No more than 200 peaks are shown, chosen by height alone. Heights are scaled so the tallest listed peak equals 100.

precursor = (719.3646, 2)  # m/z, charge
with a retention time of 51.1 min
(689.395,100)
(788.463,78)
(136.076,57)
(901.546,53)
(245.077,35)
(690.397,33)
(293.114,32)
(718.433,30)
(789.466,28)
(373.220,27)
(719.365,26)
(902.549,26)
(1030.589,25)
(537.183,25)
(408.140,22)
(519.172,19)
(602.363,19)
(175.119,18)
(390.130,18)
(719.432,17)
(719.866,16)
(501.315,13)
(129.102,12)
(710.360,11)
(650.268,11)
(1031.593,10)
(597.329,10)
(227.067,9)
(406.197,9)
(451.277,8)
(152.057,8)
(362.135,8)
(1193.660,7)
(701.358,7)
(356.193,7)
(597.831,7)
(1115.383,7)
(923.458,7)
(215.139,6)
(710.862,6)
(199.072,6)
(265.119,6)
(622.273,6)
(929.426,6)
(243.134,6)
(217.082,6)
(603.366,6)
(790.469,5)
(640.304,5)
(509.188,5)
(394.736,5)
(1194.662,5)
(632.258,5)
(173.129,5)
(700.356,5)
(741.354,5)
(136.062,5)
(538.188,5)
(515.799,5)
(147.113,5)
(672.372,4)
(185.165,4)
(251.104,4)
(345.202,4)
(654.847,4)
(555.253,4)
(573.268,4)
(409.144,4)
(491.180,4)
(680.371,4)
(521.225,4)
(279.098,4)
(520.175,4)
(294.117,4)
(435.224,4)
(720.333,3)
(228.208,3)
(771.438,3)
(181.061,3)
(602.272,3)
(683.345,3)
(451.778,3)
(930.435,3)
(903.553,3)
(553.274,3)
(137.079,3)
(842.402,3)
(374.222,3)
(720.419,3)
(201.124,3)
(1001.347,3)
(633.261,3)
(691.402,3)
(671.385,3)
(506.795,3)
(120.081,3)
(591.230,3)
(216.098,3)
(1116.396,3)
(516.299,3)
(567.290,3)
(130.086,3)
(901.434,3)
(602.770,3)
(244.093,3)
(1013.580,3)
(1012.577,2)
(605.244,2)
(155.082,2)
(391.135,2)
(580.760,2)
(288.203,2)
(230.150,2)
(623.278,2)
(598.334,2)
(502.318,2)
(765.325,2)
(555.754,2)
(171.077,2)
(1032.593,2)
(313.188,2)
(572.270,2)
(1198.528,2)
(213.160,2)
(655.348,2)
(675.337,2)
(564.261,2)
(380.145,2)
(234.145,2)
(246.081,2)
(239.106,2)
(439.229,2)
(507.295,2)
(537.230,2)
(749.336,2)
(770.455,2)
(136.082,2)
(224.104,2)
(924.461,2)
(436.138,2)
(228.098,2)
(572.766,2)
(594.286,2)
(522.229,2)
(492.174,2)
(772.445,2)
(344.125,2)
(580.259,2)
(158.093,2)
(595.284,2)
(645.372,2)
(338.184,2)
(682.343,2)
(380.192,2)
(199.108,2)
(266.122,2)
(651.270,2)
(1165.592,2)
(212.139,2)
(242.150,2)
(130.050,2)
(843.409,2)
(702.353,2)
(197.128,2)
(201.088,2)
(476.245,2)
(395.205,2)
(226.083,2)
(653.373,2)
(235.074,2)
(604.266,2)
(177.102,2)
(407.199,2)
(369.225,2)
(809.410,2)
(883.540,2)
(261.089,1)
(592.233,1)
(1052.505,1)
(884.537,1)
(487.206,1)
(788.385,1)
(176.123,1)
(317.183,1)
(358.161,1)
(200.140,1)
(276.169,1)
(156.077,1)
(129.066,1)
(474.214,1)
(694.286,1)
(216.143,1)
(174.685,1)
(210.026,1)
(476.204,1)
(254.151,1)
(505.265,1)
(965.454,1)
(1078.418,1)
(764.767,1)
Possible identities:
- EDYELVSTKPTR | 99%
Modifications: none
Molecular formula: C62H100N16O23
Calculated mass: 1436.7147 Da
Matched intensity: 75%
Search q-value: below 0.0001
Organism: Homo sapiens
Measured neutral mass: 1436.715 Da
Order not shown by the fragments: none
Peak assignments: 136.076 is imm Y | 137.079 is imm Y M+1 | 158.093 is y_1-NH3+ | 175.119 is y_1+ | 176.123 is y_1+ M+1 | 185.165 is int(LV-CO) | 199.108 is int(PT) | 212.139 is int(TK-H2O) | 213.160 is int(LV) | 215.139 is int(EL-CO) | 216.143 is int(EL-CO) M+1 | 217.082 is a_2+ | 227.067 is b_2-H2O+ | 230.150 is int(TK) | 243.134 is int(EL) | 245.077 is b_2+ | 246.081 is b_2+ M+1 | 251.104 is int(DY-CO) | 265.119 is int(YE-CO) | 266.122 is int(YE-CO) M+1 | 276.169 is y_2+ | 279.098 is int(DY) | 293.114 is int(YE) | 294.117 is int(YE) M+1 | 317.183 is int(STK) | 345.202 is y_6++ | 356.193 is y_3-NH3+ | 373.220 is y_3+ | 374.222 is y_3+ M+1 | 380.145 is a_3+ | 390.130 is b_3-H2O+ | 391.135 is b_3-H2O+ M+1 | 394.736 is y_7++ | 406.197 is int(YEL) | 407.199 is int(YEL) M+1 | 408.140 is b_3+ | 409.144 is b_3+ M+1 | 451.277 is y_8++ | 451.778 is y_8++ M+1 | 501.315 is y_4+ | 502.318 is y_4+ M+1 | 505.265 is int(YELV) | 506.795 is y_9-H2O++ | 507.295 is y_9-H2O++ M+1 | 509.188 is a_4+ | 515.799 is y_9++ | 516.299 is y_9++ M+1 | 519.172 is b_4-H2O+ | 520.175 is b_4-H2O+ M+1 | 521.225 is int(DYEL) | 522.229 is int(DYEL) M+1 | 537.183 is b_4+ | 538.188 is b_4+ M+1 | 573.268 is b_10-NH3++ | 597.329 is y_10++ | 597.831 is y_10++ M+1 | 598.334 is y_10++ M+2 | 602.363 is y_5+ | 603.366 is y_5+ M+1 | 622.273 is a_5+ | 623.278 is a_5+ M+1 | 632.258 is b_5-H2O+ | 633.261 is b_5-H2O+ M+1 | 650.268 is b_5+ | 651.270 is b_5+ M+1 | 654.847 is y_11++ | 655.348 is y_11++ M+1 | 671.385 is y_6-H2O+ | 672.372 is y_6-NH3+ | 689.395 is y_6+ | 690.397 is y_6+ M+1 | 691.402 is y_6+ M+2 | 710.360 is parent-H2O++ | 710.862 is parent-H2O++ M+1 | 719.365 is parent++ | 719.866 is parent++ M+1 | 749.336 is b_6+ | 770.455 is y_7-H2O+ | 771.438 is y_7-NH3+ | 772.445 is y_7-NH3+ M+1 | 788.463 is y_7+ | 789.466 is y_7+ M+1 | 790.469 is y_7+ M+2 | 883.540 is y_8-H2O+ | 884.537 is y_8-H2O+ M+1 | 901.546 is y_8+ | 902.549 is y_8+ M+1 | 903.553 is y_8+ M+2 | 1012.577 is y_9-H2O+ | 1013.580 is y_9-H2O+ M+1 | 1030.589 is y_9+ | 1031.593 is y_9+ M+1 | 1032.593 is y_9+ M+2 | 1193.660 is y_10+ | 1194.662 is y_10+ M+1

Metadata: The sample material stems from Homo sapiens. Sample details: strain: MOLM-14; material: cells; genotype: NRAS G12C; extract: multiplexed kinase inhibitor bead enrichment. Proteolysis: trypsin. Recorded with HCD fragmentation (instrument: Q Exactive HF).